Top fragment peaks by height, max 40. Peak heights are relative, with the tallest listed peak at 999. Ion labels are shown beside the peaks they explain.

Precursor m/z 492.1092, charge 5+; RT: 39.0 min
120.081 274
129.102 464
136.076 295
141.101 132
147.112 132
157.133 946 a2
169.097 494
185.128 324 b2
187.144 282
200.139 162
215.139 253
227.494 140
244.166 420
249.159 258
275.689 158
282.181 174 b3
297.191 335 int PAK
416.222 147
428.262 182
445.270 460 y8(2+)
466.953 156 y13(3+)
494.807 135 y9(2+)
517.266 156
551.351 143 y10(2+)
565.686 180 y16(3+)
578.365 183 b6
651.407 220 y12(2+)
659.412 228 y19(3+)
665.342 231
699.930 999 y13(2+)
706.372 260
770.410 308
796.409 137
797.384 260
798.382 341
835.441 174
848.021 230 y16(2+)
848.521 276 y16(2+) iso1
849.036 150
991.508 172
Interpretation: ALPAKPALPAKPSLLVPIGPRPPR
Conf.: probable, 90%
PTMs: none
Formula: C116H198N32O26
Monoisotopic mass: 2455.5155 Da
Bonds covered: 10 of 23
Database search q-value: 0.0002
Stretches of unproven order: A1-L2, A4-K5, A7-L8, P9-K11, S13-L14, P17-R24

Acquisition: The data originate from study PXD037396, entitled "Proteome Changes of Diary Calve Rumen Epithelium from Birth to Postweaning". The origin of the sample is Bos taurus. Sample conditions: strain: Holstein; material: rumen epithelium. Proteins were subjected to digestion with trypsin. MS/MS on Q Exactive HF, fragmentation by HCD.